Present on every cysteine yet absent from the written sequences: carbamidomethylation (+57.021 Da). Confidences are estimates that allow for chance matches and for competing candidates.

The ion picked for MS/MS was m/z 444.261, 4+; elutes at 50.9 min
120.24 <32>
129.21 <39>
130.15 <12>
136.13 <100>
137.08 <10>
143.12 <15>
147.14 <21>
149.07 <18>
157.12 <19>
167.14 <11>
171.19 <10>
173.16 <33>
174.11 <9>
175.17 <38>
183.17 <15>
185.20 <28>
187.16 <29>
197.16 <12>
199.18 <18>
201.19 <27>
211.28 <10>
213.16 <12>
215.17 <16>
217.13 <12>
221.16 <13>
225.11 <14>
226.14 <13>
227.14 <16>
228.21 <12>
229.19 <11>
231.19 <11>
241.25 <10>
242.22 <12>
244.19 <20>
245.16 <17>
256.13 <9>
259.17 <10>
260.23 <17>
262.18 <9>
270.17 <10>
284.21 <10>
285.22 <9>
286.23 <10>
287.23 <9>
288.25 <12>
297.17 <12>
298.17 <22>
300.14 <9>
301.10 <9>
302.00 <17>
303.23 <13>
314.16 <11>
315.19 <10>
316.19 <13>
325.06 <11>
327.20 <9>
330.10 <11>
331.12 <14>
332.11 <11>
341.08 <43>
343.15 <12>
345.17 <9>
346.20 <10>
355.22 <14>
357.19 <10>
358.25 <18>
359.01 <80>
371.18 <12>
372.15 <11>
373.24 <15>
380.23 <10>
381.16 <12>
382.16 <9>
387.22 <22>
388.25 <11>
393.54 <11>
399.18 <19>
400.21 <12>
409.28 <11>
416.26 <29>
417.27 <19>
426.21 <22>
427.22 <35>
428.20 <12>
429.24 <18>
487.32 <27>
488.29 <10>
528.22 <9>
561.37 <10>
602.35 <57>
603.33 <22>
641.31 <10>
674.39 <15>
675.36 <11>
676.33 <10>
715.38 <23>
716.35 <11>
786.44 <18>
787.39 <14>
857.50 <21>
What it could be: {"YGDKVQLLAAIDALKR": "confident"}
Theoretical neutral mass: 1773.0149 Da; Explained intensity: 24%; Bond coverage: 9 of 15; Precursor neutral mass: 1773.015 Da; Residues whose order the peaks leave open: Y1-G2, D3-L8
Explained peaks: 136.13 (imm Y); 157.12 (y1-H2O); 175.17 (y1); 221.16 (b2); 303.23 (y2); 416.26 (y3); 429.24 (y8^2+); 487.32 (y4); 488.29 (y4 isotope); 602.35 (y5); 603.33 (y5 isotope); 715.38 (y6); 716.35 (y6 isotope); 786.44 (y7); 857.50 (y8)

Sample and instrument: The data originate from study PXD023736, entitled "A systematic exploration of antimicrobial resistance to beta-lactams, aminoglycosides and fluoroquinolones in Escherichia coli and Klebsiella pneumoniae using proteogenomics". The sample under study is from Escherichia coli. The protein sample was treated with trypsin for digestion. Acquisition details: instrument Orbitrap Fusion Lumos, fragmentation HCD. Fragment tolerance: 0.5 m/z.